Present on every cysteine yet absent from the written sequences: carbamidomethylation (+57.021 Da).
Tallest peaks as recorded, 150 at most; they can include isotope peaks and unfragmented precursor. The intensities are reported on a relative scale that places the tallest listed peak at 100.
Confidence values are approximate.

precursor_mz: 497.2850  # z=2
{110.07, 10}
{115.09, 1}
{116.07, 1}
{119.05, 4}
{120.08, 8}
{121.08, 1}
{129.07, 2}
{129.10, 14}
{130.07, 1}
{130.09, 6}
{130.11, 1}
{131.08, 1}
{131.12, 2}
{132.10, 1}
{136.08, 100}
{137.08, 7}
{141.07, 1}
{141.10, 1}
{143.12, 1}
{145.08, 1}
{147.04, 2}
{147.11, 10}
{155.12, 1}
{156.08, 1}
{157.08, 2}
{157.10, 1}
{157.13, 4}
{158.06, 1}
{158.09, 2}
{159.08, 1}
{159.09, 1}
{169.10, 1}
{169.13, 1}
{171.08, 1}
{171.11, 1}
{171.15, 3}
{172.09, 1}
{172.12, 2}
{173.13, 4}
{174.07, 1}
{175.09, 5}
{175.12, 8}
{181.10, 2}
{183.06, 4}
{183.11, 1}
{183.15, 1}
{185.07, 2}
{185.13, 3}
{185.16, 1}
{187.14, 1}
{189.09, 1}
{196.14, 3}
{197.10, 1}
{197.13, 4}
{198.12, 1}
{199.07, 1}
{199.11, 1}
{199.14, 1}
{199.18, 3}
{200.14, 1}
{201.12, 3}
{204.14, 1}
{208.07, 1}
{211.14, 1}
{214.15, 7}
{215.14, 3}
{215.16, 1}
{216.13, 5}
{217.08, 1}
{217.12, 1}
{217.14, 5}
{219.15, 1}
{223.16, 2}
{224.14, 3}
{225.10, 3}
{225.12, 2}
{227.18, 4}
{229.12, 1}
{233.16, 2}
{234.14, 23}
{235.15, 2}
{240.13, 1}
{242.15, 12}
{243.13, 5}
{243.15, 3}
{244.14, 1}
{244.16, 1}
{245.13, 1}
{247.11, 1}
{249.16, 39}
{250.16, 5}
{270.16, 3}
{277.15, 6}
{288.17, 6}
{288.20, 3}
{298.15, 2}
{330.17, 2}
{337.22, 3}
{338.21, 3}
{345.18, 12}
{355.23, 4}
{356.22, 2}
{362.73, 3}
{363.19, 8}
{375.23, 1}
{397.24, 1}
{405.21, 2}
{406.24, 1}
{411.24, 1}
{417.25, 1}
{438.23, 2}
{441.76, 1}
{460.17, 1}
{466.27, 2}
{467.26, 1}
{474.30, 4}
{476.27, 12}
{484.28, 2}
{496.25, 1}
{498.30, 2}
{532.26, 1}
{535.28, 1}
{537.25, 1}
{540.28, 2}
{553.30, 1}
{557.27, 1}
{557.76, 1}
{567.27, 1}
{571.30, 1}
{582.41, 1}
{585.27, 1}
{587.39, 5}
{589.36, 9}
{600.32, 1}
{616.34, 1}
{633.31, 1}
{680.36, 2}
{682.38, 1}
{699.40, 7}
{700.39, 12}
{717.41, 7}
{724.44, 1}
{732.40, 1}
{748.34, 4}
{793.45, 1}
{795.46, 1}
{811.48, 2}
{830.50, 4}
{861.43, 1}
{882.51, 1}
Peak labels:
129.10: y1-H2O
130.09: y1-NH3
130.11: y1-H2O M+1
136.08: immonium Y
137.08: immonium Y M+1
147.11: y1
189.09: internal ES-CO
199.07: internal ES-H2O
199.18: internal IL-CO
214.15: internal LQ-CO
215.14: internal LE-CO
215.16: internal LQ-CO M+1
216.13: y2-H2O
217.08: internal ES
217.12: y2-NH3
225.12: internal LE-H2O
227.18: internal IL
234.14: y2
235.15: y2 M+1
242.15: internal LQ
243.13: internal LE
243.15: internal LQ M+1
244.14: internal LE M+1
249.16: a2
250.16: a2 M+1
277.15: b2
330.17: internal LES
338.21: internal ILE-H2O
345.18: y3-H2O
355.23: internal LQI
356.22: internal ILE
363.19: y3
405.21: b3
476.27: y4
484.28: internal QILE
589.36: y5
699.40: y6-H2O
700.39: y6-NH3
717.41: y6
830.50: y7
Best match: YLQILESK
How sure: 0.99
Molecular formula: C46H76N10O14; Backbone bonds with an ion: 7 of 7; Neutral mass: 992.555 Da; Order not fixed by the main ion series: none

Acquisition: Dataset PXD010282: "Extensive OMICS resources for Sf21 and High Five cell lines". Species listed for the study: Spodoptera frugiperda and Trichoplusia ni. Sample conditions: strain: Sf21; material: cells; extract: tryptic peptides, high pH reversed-phase prefractionated; method: MaxQuant Andromeda peak list, HCD FTMS. Peptides were generated by digestion with trypsin. Multiply charged fragments may be listed at their singly charged m/z, since the data were charge-deconvoluted.